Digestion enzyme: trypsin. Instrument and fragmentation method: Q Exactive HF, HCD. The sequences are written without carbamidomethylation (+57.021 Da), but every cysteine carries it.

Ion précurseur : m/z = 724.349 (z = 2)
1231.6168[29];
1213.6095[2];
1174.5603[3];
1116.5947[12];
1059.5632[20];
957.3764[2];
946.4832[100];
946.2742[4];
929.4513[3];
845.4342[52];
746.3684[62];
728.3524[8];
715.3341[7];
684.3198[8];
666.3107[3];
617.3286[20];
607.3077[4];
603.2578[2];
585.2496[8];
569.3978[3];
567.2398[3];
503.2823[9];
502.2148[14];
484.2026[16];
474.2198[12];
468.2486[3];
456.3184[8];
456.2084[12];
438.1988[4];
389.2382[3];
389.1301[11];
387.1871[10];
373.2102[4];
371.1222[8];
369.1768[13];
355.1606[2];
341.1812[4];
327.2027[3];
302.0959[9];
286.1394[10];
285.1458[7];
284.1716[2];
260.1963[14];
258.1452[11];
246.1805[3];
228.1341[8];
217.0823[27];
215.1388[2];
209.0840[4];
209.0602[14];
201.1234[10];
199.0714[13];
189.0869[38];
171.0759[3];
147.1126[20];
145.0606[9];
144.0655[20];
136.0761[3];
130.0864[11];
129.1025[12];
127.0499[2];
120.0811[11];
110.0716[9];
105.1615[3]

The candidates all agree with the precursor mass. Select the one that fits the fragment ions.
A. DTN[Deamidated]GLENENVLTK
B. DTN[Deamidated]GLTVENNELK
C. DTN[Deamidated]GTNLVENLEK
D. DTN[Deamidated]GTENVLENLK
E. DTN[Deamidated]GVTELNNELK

Candidate B: DTN[Deamidated]GLTVENNELK. b and y ions matched: 8 for A, 15 for B, 8 for C, 8 for D and 10 for E.

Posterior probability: 0.99
Peak annotations: y1+ at 147.1126, y2+ at 260.1963, y3+ at 389.2382, y4+ at 503.2823, y5+ at 617.3286, y6+ at 746.3684, y7+ at 845.4342, y8+ at 946.4832, y9+ at 1059.5632, y10+ at 1116.5947, y11+ at 1231.6168, b2+ at 217.0823, b4+ at 389.1301, b5+ at 502.2148, b6+ at 603.2578, y1-H2O+ at 129.1025, y1-NH3+ at 130.0864, y6-H2O+ at 728.3524, y8-NH3+ at 929.4513, y11-H2O+ at 1213.6095, y11-H2O++ at 607.3077, b2-H2O+ at 199.0714, b4-H2O+ at 371.1222, b5-H2O+ at 484.2026, b6-H2O+ at 585.2496, b7-H2O+ at 684.3198, a2+ at 189.0869, a5+ at 474.2198, int TV at 201.1234, int LT at 215.1388, int N[Deamidated]GL at 286.1394, int TN[Deamidated]GL at 387.1871